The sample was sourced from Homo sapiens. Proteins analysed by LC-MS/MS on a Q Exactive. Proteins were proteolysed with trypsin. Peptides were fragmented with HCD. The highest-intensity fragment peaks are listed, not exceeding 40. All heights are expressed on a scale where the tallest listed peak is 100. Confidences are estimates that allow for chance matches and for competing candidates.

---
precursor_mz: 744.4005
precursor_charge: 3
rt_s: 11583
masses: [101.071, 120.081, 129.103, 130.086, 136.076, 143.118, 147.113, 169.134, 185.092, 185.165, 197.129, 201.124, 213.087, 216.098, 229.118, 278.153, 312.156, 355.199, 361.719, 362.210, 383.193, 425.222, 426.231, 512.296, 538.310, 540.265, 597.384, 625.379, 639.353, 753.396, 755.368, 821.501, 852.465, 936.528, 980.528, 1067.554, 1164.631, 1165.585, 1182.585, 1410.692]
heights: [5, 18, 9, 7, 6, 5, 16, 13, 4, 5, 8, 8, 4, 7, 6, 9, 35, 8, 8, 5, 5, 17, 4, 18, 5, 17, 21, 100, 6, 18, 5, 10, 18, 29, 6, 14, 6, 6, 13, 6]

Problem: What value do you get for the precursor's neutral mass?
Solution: The expression (m/z − 1.00728) × 3 evaluates to 2230.180 Da.

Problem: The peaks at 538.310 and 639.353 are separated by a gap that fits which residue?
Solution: The separation is 101.043, consistent with threonine (T) at residue mass 101.048.

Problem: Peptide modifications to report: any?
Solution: No, there is none to report.

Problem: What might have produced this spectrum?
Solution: NRGIAIPVDLDSQVNTLFMK
Conf.: 99%

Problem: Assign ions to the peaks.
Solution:
| m/z | ion |
|---|---|
| 625.38 | b6 |
| 312.16 | internal PVD |
| 936.53 | b9 |
| 597.38 | a6 |
| 753.40 | y6 |
| 512.30 | b5 |
| 120.08 | immonium F |
| 852.47 | y7 |
| 425.22 | y3 |
| 540.27 | internal PVDLD |
| 147.11 | y1 |
| 1067.55 | y9 |
| 1182.59 | y10 |
| 169.13 | internal PV-CO |
| 821.50 | b8 |
| 129.10 | y1-H2O |
| 278.15 | y2 |
| 197.13 | internal PV |
| 201.12 | internal DL-CO |
| 361.72 | b7++ |
| 130.09 | y1-NH3 |
| 216.10 | internal SQ |
| 1164.63 | b11 |
| 1410.69 | y12 |
| 229.12 | internal DL |
| 639.35 | y5 |
| 980.53 | y8 |
| 538.31 | y4 |
| 362.21 | internal TLF |
| 101.07 | immonium Q |